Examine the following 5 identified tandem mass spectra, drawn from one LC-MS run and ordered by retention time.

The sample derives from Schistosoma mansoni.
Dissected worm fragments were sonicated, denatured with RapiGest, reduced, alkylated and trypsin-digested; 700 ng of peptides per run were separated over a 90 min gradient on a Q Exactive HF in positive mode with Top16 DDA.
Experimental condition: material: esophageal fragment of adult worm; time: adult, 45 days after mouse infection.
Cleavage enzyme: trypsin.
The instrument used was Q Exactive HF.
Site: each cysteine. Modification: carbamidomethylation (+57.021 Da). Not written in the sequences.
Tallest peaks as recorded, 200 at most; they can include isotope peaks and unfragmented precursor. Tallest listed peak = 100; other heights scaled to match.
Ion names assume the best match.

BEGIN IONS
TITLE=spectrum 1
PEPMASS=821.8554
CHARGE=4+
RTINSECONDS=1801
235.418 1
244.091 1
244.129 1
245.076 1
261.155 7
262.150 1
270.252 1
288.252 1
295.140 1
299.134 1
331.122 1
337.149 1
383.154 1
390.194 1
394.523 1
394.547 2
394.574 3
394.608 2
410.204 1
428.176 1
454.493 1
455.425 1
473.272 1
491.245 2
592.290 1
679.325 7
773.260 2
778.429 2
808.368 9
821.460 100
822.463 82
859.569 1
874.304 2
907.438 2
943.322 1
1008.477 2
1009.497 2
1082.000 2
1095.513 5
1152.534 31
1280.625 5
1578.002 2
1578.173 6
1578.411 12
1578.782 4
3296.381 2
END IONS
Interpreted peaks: 261.155 = y2, 390.194 = y3, 491.245 = y4, 592.290 = y5, 679.325 = y6, 808.368 = y7, 907.438 = y8, 1008.477 = y9, 1095.513 = y10, 1152.534 = y11, 1280.625 = y12, 874.304 = b8, 244.129 = y2-NH3, 295.140 = b3-H2O, 383.154 = b4-NH3, 943.322 = b9-H2O, 244.091 = internal DQ, 245.076 = internal ED, 299.134 = internal PNS, 331.122 = internal NSE, 428.176 = internal PNSE
Top hit: TPNSEDDDSKGEEDEDQLKGSTVESTTENK (prob. 90%)

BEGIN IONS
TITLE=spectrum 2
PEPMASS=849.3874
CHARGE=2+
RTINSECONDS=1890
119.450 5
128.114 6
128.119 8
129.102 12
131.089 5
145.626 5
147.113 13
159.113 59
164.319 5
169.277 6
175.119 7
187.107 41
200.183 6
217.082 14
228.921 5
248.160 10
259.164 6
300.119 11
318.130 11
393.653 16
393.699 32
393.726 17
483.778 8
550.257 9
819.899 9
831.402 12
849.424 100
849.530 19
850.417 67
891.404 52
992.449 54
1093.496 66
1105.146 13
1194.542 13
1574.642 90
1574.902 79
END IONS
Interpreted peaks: 147.113 = y1, 248.160 = y2, 891.404 = y8, 992.449 = y9, 1093.496 = y10, 1194.542 = y11, 187.107 = b2, 129.102 = y1-H2O, 159.113 = a2, 217.082 = internal TD, 300.119 = internal TDT-H2O, 318.130 = internal TDT
Top hit: SVTDTTTTGNDEDLTK (prob. 90%)

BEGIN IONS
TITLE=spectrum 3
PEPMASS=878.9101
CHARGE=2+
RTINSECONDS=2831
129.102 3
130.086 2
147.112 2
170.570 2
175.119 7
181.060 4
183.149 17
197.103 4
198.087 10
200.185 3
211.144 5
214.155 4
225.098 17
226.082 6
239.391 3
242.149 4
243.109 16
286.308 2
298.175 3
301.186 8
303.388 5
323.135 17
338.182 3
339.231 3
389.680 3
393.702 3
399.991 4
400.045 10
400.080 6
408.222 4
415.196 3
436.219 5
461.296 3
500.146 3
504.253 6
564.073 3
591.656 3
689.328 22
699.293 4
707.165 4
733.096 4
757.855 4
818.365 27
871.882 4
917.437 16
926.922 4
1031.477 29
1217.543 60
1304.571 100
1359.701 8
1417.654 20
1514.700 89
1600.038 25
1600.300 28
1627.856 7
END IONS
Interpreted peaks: 175.119 = y1, 338.182 = y2, 689.328 = y5, 818.365 = y6, 917.437 = y7, 1031.477 = y8, 1217.543 = y10, 1304.571 = y11, 1417.654 = y12, 1514.700 = y13, 757.855 = y13^2+, 243.109 = b2, 225.098 = b2-H2O, 226.082 = b2-NH3, 323.135 = b3-NH3, 436.219 = b4-NH3, 183.149 = internal PL-CO, 211.144 = internal PL, 298.175 = internal PLS
Top hit: QNPLSGENVESYTYR (prob. 99%)

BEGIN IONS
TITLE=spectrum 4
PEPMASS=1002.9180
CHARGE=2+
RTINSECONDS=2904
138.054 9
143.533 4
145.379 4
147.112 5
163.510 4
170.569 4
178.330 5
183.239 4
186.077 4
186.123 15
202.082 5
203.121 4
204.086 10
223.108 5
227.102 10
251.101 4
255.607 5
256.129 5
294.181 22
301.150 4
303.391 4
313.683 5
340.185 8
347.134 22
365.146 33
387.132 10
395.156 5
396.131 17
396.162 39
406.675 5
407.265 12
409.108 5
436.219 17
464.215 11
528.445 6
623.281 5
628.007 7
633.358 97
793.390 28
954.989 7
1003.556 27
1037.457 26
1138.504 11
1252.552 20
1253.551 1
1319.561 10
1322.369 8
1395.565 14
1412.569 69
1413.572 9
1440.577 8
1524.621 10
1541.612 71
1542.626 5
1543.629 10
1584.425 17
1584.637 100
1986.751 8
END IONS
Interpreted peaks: 147.112 = y1, 294.181 = y2, 407.265 = y3, 633.358 = y5, 793.390 = y6, 1037.457 = y8, 1138.504 = y9, 1252.552 = y10, 1412.569 = y11, 1541.612 = y12, 251.101 = b2, 365.146 = b3, 464.215 = b4, 1395.565 = y11-NH3, 347.134 = b3-H2O, 223.108 = a2, 436.219 = a4, 202.082 = internal SN, 227.102 = internal PE, 301.150 = internal SNV, 340.185 = internal PEL, 387.132 = internal ECP, 1253.551 = y10 iso1, 1413.572 = y11 iso1, 1542.626 = y12 iso1
Top hit: YSNVECNTDECPELFK (prob. 99%)

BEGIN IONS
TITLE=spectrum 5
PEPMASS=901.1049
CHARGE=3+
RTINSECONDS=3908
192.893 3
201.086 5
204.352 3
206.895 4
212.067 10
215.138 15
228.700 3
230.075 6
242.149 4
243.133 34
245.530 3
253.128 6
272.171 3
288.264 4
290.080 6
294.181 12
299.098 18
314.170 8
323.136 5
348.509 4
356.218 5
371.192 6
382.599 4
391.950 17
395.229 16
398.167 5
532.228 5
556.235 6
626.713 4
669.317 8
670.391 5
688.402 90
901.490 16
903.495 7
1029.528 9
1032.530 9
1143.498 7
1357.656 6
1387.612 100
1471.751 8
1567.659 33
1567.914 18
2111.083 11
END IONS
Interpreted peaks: 294.181 = y2, 395.229 = y3, 688.402 = y6, 903.495 = y8, 1032.530 = y9, 243.133 = b2, 356.218 = b3, 670.391 = y6-H2O, 215.138 = a2, 371.192 = internal ELQ, 398.167 = internal QPGD, 556.235 = internal PGDSAQ
Top hit: IELQPGDSAQLECEVESQPPVTFK (prob. 90%)